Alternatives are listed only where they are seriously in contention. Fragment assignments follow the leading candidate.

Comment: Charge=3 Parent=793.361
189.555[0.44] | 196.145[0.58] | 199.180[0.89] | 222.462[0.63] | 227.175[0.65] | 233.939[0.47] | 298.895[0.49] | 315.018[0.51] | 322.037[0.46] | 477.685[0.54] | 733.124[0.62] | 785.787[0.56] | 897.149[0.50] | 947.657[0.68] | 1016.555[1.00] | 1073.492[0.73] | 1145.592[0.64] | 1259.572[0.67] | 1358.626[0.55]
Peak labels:
- y8, 1073.492
- y9, 1259.572
- b2, 227.175
- a2, 199.180
Best candidate: ILQNSDDGEFWMEFEDFKK (confidence 0.60) or another sequence or form (confidence 0.40)
Observed mass: 2377.061 Da

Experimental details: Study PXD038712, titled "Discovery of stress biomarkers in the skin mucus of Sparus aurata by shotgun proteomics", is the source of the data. Source species: Sparus aurata. Sample conditions: material: skin mucus; treatment: hypoxia. Cleavage enzyme: trypsin. Analysis was carried out on Q Exactive.